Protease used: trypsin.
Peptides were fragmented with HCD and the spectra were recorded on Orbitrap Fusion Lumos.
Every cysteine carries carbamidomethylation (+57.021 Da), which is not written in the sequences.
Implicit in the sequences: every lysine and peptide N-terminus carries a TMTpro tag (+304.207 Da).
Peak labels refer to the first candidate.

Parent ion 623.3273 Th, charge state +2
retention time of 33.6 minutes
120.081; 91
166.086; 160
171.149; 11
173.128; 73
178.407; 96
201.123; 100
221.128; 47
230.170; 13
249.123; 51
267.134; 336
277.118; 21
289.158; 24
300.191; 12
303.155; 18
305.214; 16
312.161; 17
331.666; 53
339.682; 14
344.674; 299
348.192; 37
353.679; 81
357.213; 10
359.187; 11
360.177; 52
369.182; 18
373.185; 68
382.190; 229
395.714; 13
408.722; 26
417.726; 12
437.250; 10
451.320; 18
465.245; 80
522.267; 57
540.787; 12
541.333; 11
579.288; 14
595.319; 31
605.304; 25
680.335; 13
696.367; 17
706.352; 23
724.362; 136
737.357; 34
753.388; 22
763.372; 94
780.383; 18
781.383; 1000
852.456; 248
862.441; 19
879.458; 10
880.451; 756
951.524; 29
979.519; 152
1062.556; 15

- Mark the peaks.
  b5 781.38, b6 880.45, y2 267.13, a6 852.46, y1 166.09, b7 979.52, b4 724.36, int. VT 201.12, b5-H2O 763.37, F immonium 120.08, b1 465.25, int. VT-CO 173.13, b2 522.27, y2-H2O 249.12, y3-H2O 348.19, a3 595.32, a7 951.52, b3-H2O 605.30, b4-H2O 706.35, a5 753.39, b6-H2O 862.44, a4 696.37, cleaved tag 305.21, b8-H2O 1062.56, int. VVT 300.19, a1 437.25, int. TGVV 357.21

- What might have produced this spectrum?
  CGTTGVVTF, 0.99

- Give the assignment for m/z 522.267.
  m/z 522.267: b2, the first 2 residues (CG), charge 1+.

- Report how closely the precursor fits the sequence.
  The theoretical value, m/z 623.3271, yields a relative error of +0.4 ppm.

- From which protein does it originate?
  Protein phosphatase 1E (PPM1E, Q8WY54), residues 328 to 336.

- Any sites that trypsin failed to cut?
  None were missed.